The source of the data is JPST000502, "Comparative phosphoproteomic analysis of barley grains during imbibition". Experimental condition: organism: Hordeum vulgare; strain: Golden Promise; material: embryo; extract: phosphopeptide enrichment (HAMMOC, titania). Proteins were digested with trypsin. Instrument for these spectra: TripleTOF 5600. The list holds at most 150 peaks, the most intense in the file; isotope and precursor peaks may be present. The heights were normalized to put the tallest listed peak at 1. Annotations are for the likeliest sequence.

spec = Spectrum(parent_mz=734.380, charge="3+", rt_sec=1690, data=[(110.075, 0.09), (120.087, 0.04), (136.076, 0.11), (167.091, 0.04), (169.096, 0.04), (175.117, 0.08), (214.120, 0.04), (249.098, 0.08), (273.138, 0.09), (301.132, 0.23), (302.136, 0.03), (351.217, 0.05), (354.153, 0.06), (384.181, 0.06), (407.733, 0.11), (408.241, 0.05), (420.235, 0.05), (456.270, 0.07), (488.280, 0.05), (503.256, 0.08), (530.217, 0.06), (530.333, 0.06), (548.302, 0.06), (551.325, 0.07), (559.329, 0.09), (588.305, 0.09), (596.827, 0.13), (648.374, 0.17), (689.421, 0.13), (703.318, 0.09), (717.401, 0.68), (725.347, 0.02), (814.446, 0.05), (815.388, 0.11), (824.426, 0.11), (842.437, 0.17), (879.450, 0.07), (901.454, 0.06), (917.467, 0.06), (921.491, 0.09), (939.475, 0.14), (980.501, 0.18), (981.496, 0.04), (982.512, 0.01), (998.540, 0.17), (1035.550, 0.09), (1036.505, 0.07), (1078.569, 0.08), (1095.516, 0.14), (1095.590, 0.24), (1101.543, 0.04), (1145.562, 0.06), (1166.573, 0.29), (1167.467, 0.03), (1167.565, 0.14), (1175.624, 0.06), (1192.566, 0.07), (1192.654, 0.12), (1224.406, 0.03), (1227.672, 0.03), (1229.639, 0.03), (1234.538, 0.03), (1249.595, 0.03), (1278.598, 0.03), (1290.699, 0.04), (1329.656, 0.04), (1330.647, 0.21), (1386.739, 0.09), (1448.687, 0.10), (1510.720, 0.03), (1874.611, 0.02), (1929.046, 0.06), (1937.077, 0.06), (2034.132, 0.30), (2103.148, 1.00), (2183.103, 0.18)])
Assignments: 175.117 y1+, 351.217 internal-PPR, 407.733 b8-H3PO4++, 420.235 b4-H3PO4+, 548.302 y10++, 559.329 internal-PPPPIG, 588.305 y11-NH3++, 596.827 y11++, 717.401 b7-H3PO4+, 814.446 b8-H3PO4+, 815.388 b7+, 998.540 y9+, 1078.569 y10-NH3+, 1095.590 y10+, 1175.624 y11-NH3+, 1192.654 y11+, 1386.739 y13+, 1929.046 b19-H3PO4+, 1937.077 y18+, 2034.132 y19+
Match: S[Phospho]PPRPSLPPPPPIGSSRPER [90%]
Share of listed intensity explained: 33%
Backbone bonds with an ion: 7 of 19
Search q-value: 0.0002
Neutral mass: 2200.118 Da